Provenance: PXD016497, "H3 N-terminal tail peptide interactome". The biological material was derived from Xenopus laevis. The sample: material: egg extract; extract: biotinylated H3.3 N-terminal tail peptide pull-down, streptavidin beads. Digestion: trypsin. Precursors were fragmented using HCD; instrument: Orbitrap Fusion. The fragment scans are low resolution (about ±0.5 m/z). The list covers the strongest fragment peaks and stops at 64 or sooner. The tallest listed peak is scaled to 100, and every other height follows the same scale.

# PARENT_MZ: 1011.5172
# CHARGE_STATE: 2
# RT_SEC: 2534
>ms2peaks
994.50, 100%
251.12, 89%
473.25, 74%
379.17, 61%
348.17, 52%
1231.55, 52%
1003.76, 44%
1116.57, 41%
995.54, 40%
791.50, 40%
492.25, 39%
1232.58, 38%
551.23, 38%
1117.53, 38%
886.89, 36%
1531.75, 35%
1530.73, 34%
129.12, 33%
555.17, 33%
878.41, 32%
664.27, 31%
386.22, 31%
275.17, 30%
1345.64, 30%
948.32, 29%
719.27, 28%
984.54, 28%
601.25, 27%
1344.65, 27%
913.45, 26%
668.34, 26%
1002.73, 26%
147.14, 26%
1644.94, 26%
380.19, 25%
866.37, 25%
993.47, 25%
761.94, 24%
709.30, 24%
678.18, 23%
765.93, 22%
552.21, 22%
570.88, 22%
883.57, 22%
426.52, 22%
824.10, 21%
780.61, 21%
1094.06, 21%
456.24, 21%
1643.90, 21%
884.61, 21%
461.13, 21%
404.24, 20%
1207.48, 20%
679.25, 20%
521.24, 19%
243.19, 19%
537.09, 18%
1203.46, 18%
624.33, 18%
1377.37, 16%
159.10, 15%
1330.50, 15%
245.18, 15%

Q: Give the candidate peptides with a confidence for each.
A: LHQLWLDWNSKQPNSR
Posterior probability: 99%

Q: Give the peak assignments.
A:
* 251.12 = b(2)
* 473.25 = y(4)
* 379.17 = b(3)
* 1231.55 = y(10)
* 1116.57 = y(9)
* 791.50 = b(6)
* 492.25 = b(4)
* 1232.58 = y(10) isotope
* 886.89 = y(14)^2+
* 1531.75 = y(12) isotope
* 1530.73 = y(12)
* 601.25 = y(5)
* 1344.65 = y(11)
* 913.45 = y(8)-NH3
* 1002.73 = p-H2O^2+
* 1644.94 = y(13) isotope
* 765.93 = y(12)^2+
* 824.10 = b(13)^2+
* 456.24 = y(4)-NH3
* 1643.90 = y(13)
* 159.10 = imm. W
* 245.18 = y(2)-NH3

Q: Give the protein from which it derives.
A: Perilipin (plin3.S, Q6DE12), residues 283 to 298.

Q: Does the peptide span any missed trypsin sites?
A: Number missed: 1, directly after K11.

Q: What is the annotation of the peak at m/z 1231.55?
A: The peak at m/z 1231.55 is y(10): the last 10 residues (DWNSKQPNSR), charge 1+.

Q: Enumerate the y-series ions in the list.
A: y4, y5, y9, y10, y11, y12, y13 and y14.